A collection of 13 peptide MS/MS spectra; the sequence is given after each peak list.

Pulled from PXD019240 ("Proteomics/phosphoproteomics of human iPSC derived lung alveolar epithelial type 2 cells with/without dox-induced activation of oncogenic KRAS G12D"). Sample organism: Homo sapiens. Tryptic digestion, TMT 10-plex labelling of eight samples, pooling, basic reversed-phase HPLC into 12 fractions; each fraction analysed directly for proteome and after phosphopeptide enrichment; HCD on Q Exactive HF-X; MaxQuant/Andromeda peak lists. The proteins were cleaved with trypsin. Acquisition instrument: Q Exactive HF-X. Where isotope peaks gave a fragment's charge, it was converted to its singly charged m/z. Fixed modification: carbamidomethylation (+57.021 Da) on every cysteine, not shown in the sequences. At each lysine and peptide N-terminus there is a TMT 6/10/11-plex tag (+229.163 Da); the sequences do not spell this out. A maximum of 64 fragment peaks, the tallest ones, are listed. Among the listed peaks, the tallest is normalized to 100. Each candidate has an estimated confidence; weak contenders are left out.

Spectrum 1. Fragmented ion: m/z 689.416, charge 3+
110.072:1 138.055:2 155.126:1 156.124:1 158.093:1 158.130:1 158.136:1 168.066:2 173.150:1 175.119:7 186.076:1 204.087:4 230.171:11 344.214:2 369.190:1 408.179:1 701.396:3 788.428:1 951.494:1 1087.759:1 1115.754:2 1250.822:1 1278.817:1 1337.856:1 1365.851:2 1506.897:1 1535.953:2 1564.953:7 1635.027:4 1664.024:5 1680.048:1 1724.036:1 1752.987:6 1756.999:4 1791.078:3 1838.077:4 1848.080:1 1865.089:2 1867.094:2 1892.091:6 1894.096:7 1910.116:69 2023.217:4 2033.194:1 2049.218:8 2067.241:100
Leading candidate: NKGKYSPTVQTR
How sure: 90%
Alternatives: nothing close
Modifications: only the fixed ones | Formula: C83[13C]12H159N22[15N]3O25 | Explained intensity: 14%
Annotated peaks: 158.093: y1-NH3+, 175.119: y1+, 230.171: tag ion, 344.214: b1+, 701.396: y6+, 788.428: y7+, 951.494: y8+, 1087.759: a4+, 1115.754: b4+, 1250.822: a5+, 1278.817: b5+, 1337.856: a6+, 1365.851: b6+, 1791.078: b10+

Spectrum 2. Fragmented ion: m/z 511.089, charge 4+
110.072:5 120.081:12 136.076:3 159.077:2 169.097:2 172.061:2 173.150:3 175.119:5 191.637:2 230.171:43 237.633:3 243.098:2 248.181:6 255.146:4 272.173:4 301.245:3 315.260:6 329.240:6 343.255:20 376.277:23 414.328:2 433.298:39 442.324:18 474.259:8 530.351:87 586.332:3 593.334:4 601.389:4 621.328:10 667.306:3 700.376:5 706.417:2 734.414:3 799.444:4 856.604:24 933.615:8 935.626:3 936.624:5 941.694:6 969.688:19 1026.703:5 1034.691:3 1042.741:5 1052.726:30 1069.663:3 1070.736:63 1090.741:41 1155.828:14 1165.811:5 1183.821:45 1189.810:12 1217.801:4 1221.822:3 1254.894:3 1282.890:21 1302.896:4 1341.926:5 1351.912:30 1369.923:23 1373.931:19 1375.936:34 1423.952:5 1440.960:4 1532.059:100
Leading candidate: VLGKITLVSAAPGK
How sure: 99%
Alternatives: nothing close
Modifications: only the fixed ones | Formula: C86[13C]12H172N19[15N]3O23 | Explained intensity: 59%
Annotated peaks: 159.077: internal SA, 169.097: internal AP, 230.171: tag ion, 301.245: a1+, 329.240: b1+, 376.277: y1+, 414.328: a2+, 433.298: y2+, 442.324: b2+, 530.351: y3+, 601.389: y4+, 856.604: b4+, 941.694: a5+, 969.688: b5+, 1042.741: a6+, 1052.726: b6-H2O+, 1070.736: b6+, 1155.828: a7+, 1165.811: b7-H2O+, 1183.821: b7+, 1254.894: a8+, 1282.890: b8+, 1341.926: a9+, 1351.912: b9-H2O+, 1369.923: b9+, 1440.960: b10+

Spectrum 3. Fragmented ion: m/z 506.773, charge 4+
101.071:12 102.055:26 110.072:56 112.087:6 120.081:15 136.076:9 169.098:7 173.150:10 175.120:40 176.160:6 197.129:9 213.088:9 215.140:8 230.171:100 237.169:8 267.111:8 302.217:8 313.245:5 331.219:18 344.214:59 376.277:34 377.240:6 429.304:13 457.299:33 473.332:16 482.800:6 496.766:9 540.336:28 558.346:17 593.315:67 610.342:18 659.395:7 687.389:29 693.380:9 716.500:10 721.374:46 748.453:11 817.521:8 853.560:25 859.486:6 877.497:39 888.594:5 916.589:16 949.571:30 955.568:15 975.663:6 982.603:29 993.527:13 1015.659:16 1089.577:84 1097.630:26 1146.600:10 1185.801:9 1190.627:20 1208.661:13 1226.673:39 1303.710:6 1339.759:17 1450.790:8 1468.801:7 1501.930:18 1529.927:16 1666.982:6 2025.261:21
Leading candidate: TFDQLTPDESKER
How sure: 99%
Alternatives: nothing close
Modifications: only the fixed ones | Formula: C82[13C]8H144N20[15N]2O30 | Explained intensity: 40%
Annotated peaks: 101.071: imm Q, 102.055: imm E, 112.087: imm R-NH3, 120.081: imm F, 175.120: y1+, 230.171: tag ion, 331.219: b1+, 496.766: y6++, 593.315: b3+, 693.380: a4+, 721.374: b4+, 748.453: y4+, 859.486: y5-H2O+, 877.497: y5+, 1089.577: y7+, 1190.627: y8+, 1303.710: y9+

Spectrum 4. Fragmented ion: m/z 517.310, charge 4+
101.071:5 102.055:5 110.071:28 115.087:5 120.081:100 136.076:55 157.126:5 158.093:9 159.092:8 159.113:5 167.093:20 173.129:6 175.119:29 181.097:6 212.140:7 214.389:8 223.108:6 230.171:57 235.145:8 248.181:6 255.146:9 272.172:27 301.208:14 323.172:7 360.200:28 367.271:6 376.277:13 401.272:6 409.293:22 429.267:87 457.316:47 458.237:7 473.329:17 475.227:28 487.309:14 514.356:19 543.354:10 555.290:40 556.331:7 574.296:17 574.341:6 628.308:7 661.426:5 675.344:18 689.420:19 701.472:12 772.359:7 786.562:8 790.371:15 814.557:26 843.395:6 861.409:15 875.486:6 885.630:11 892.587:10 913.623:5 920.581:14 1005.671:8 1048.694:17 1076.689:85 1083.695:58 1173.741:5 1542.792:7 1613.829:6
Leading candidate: NKIVYPPQLPGEPR
How sure: 99%
Alternatives: nothing close
Modifications: only the fixed ones | Formula: C90[13C]8H158N22[15N]2O24 | Explained intensity: 40%
Annotated peaks: 101.071: imm Q, 102.055: imm E, 136.076: imm Y, 158.093: y1-NH3+, 175.119: y1+, 230.171: tag ion, 255.146: y2-NH3+, 272.172: y2+, 323.172: internal PPQ, 457.316: b4++, 458.237: y4+, 555.290: y5+, 701.472: b2+, 786.562: a3+, 814.557: b3+, 885.630: a4+, 913.623: b4+, 1048.694: a5+, 1076.689: b5+, 1173.741: b6+

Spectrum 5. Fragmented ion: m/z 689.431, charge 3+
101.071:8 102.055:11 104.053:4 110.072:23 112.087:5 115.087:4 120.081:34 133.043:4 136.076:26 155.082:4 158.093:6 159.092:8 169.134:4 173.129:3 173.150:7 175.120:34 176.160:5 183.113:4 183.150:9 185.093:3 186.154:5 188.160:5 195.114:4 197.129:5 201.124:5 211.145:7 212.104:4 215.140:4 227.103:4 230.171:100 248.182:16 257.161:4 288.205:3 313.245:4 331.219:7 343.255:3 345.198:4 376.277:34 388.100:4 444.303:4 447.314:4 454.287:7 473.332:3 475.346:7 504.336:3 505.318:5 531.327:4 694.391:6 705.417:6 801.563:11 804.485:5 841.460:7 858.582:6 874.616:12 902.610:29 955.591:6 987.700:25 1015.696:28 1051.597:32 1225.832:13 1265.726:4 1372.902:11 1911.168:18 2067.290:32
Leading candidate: TIKTLPLFYGSIVR
How sure: 99%
Alternatives: nothing close
Modifications: only the fixed ones | Formula: C93[13C]8H166N20[15N]2O23 | Explained intensity: 56%
Annotated peaks: 112.087: imm R-NH3, 120.081: imm F, 136.076: imm Y, 158.093: y1-NH3+, 175.120: y1+, 230.171: tag ion, 257.161: y2-NH3+, 331.219: b1+, 444.303: b2+, 531.327: y5+, 694.391: y6+, 801.563: b3+, 841.460: y7+, 874.616: a4+, 902.610: b4+, 987.700: a5+, 1015.696: b5+, 1051.597: y9+, 1225.832: b7+, 1265.726: y11+, 1372.902: b8+

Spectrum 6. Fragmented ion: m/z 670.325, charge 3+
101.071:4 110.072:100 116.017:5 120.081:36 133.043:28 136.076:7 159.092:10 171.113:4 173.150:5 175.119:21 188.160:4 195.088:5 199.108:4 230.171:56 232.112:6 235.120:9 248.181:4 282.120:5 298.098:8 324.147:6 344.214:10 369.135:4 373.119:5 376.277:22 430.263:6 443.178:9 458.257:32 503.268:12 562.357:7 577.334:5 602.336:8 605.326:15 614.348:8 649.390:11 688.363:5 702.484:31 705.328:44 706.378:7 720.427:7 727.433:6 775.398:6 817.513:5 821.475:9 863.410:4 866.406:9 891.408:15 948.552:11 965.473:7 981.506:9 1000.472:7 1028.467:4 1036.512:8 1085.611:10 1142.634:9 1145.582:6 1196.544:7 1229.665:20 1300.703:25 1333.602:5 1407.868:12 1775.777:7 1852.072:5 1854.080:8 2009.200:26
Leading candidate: SESGDWHCTASWK
How sure: 99%
Alternatives: nothing close
Modifications: only the fixed ones | Formula: C82[13C]8H131N21[15N]2O27S | Explained intensity: 41%
Annotated peaks: 110.072: imm H, 133.043: imm C(cam), 159.092: imm W, 230.171: tag ion, 376.277: y1+, 562.357: y2+, 649.390: y3+, 705.328: b5+, 720.427: y4+, 821.475: y5+, 863.410: a6+, 891.408: b6+, 981.506: y6+, 1000.472: a7+, 1028.467: b7+

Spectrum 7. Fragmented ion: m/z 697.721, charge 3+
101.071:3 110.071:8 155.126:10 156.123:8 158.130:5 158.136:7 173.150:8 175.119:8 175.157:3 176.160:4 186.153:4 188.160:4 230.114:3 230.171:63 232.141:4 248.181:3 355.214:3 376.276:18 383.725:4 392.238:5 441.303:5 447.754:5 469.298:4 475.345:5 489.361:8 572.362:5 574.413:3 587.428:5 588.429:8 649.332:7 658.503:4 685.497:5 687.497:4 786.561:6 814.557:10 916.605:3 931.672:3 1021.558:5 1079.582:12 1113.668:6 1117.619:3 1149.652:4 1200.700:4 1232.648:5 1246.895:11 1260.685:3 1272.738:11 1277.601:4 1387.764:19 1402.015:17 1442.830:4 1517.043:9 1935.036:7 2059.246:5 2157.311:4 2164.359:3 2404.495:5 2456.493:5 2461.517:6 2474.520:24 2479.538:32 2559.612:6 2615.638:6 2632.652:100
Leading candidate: KVQPSDSLEPEFTR
How sure: 90%
Alternatives: nothing close
Modifications: only the fixed ones | Formula: C87[13C]8H153N21[15N]2O29 | Explained intensity: 21%
Annotated peaks: 101.071: imm Q, 175.119: y1+, 230.171: tag ion, 587.428: b1+, 649.332: y5+, 658.503: a2+, 786.561: a3+, 814.557: b3+, 1113.668: b6+, 1200.700: b7+, 1277.601: y11+, 1442.830: b9+

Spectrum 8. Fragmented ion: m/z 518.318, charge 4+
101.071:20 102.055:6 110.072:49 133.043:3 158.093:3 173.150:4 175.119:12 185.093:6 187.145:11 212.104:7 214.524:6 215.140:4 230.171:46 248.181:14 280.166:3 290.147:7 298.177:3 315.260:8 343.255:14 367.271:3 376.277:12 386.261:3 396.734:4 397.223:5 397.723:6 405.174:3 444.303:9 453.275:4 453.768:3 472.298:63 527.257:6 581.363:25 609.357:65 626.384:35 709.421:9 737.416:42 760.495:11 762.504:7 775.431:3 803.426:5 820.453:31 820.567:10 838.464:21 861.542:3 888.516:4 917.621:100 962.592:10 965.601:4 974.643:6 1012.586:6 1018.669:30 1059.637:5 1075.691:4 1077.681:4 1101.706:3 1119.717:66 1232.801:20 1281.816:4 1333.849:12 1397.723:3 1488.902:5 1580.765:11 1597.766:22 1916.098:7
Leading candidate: IEHQTITTPSKK
How sure: 99%
Alternatives: nothing close
Modifications: only the fixed ones | Formula: C84[13C]12H163N20[15N]3O26 | Explained intensity: 73%
Annotated peaks: 101.071: imm Q, 102.055: imm E, 110.072: imm H, 185.093: internal PS, 187.145: internal TI-CO, 215.140: internal TI, 230.171: tag ion, 315.260: a1+, 343.255: b1+, 367.271: y2++, 376.277: y1+, 444.303: a2+, 472.298: b2+, 581.363: a3+, 609.357: b3+, 709.421: a4+, 737.416: b4+, 820.453: b5-H2O+, 820.567: y3+, 838.464: b5+, 917.621: y4+, 1018.669: y5+, 1101.706: y6-H2O+, 1119.717: y6+, 1232.801: y7+, 1333.849: y8+

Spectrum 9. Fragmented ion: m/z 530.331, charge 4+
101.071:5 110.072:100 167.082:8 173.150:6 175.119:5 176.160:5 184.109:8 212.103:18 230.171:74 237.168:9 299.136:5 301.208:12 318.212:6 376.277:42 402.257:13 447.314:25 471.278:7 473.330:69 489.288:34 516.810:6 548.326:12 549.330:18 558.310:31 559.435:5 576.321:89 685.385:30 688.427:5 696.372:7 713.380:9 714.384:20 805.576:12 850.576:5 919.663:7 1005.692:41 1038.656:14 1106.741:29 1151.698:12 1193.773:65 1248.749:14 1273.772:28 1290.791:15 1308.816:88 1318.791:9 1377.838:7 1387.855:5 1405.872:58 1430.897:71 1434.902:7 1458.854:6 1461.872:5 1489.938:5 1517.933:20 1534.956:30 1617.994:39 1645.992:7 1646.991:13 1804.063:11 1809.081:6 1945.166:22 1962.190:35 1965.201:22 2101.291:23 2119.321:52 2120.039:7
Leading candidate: KGGKVTGDSQPK
How sure: 90%
Alternatives: nothing close
Modifications: only the fixed ones | Formula: C82[13C]16H168N20[15N]4O26 | Explained intensity: 26%
Annotated peaks: 101.071: imm Q, 230.171: tag ion, 237.168: y2++, 376.277: y1+, 473.330: y2+, 549.330: b10+++, 559.435: a1+, 688.427: y4+, 1430.897: b8+, 1489.938: a9+, 1517.933: b9+, 1617.994: a10+, 1645.992: b10+, 1646.991: b10+ isotope

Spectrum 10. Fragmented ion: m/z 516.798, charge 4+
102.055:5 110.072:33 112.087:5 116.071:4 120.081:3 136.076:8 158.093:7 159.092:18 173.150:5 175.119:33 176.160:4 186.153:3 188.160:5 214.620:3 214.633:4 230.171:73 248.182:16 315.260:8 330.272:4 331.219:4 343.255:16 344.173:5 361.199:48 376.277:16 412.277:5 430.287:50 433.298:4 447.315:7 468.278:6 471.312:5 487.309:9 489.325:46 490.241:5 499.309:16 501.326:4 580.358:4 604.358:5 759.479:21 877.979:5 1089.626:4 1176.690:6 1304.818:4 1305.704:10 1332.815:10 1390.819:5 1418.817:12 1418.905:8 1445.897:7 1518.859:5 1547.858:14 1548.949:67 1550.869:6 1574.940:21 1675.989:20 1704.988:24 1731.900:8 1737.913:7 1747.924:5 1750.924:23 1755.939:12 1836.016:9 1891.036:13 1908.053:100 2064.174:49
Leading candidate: GKDSEKIEEWR
How sure: 99%
Alternatives: nothing close
Modifications: only the fixed ones | Formula: C83[13C]12H153N20[15N]3O27 | Explained intensity: 33%
Annotated peaks: 102.055: imm E, 112.087: imm R-NH3, 158.093: y1-NH3+, 159.092: imm W, 175.119: y1+, 230.171: tag ion, 344.173: y2-NH3+, 361.199: y2+, 490.241: y3+, 759.479: b3+, 1089.626: y6+, 1304.818: a6+, 1305.704: y8+, 1332.815: b6+, 1445.897: b7+, 1574.940: b8+, 2064.174: prec+

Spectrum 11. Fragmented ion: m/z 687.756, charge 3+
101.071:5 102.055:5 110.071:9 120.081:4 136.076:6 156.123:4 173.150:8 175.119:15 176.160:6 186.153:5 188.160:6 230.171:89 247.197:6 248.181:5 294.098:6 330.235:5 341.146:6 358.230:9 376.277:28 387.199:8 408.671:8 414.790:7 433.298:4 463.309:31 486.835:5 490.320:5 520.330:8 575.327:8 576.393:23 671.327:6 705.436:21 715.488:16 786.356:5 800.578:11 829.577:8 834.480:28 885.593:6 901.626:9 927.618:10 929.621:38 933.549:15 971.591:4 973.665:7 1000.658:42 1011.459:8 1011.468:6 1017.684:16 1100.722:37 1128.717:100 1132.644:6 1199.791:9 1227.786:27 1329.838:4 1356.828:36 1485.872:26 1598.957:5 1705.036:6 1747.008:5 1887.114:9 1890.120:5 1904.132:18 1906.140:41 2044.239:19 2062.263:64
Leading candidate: QKLTAQVEELSK
How sure: 99%
Alternatives: nothing close
Modifications: only the fixed ones | Formula: C83[13C]12H164N19[15N]3O27 | Explained intensity: 62%
Annotated peaks: 101.071: imm Q, 102.055: imm E, 230.171: tag ion, 330.235: a1+, 358.230: b1+, 376.277: y1+, 414.790: b3++, 463.309: y2+, 576.393: y3+, 705.436: y4+, 715.488: b2+, 800.578: a3+, 834.480: y5+, 901.626: a4+, 929.621: b4+, 933.549: y6+, 1000.658: b5+, 1100.722: a6+, 1128.717: b6+, 1132.644: y8+, 1199.791: a7+, 1227.786: b7+, 1356.828: b8+, 1485.872: b9+, 1598.957: b10+

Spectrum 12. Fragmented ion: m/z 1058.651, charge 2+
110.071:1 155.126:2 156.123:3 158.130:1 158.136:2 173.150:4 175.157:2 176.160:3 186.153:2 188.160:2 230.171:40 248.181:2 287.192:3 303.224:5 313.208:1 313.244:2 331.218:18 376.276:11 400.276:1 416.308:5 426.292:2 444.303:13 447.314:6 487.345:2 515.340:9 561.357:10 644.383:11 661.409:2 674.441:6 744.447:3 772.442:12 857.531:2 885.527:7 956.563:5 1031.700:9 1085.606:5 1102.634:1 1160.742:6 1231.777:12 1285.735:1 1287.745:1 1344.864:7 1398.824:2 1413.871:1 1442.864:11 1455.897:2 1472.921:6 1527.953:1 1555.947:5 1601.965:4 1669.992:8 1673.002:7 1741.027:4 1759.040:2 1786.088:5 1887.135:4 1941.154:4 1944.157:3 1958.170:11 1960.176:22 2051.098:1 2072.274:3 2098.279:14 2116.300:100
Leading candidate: TIAEQLAEKINAK
How sure: 99%
Alternatives: nothing close
Modifications: only the fixed ones | Formula: C86[13C]12H169N20[15N]3O27 | Explained intensity: 78%
Annotated peaks: 230.171: tag ion, 303.224: a1+, 331.218: b1+, 376.276: y1+, 416.308: a2+, 426.292: b2-H2O+, 444.303: b2+, 447.314: y2+, 487.345: a3+, 515.340: b3+, 561.357: y3+, 644.383: b4+, 674.441: y4+, 744.447: a5+, 772.442: b5+, 857.531: a6+, 885.527: b6+, 956.563: b7+, 1031.700: y5+, 1085.606: b8+, 1160.742: y6+, 1231.777: y7+, 1344.864: y8+, 1442.864: b9+, 1455.897: y9-NH3+, 1472.921: y9+, 1527.953: a10+, 1555.947: b10+, 1601.965: y10+, 1669.992: b11+, 1673.002: y11+, 1741.027: b12+, 1786.088: y12+, 2116.300: prec+

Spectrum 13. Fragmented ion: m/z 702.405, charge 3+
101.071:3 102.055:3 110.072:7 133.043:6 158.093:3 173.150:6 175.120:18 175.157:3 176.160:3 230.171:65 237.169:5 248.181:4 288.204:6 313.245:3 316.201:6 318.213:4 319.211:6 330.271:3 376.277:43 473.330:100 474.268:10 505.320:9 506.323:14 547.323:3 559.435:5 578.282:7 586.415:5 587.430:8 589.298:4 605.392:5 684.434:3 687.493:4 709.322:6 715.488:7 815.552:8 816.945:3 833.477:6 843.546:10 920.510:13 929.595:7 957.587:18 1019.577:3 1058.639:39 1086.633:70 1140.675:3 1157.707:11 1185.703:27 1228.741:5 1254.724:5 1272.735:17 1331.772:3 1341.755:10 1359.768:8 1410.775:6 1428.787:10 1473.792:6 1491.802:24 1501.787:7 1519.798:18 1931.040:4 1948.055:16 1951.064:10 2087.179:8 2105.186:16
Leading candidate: KQQNEVSSCIPK
How sure: 99%
Alternatives: nothing close
Modifications: only the fixed ones | Formula: C82[13C]12H160N21[15N]3O27S | Explained intensity: 72%
Annotated peaks: 101.071: imm Q, 102.055: imm E, 133.043: imm C(cam), 230.171: tag ion, 237.169: y2++, 376.277: y1+, 473.330: y2+, 559.435: a1+, 586.415: y3+, 587.430: b1+, 687.493: a2+, 715.488: b2+, 815.552: a3+, 816.945: b10++, 833.477: y5+, 843.546: b3+, 920.510: y6+, 929.595: a4+, 957.587: b4+, 1019.577: y7+, 1058.639: a5+, 1086.633: b5+, 1157.707: a6+, 1185.703: b6+, 1254.724: b7-H2O+, 1272.735: b7+, 1331.772: a8+, 1341.755: b8-H2O+, 1359.768: b8+, 1491.802: a9+, 1501.787: b9-H2O+, 1519.798: b9+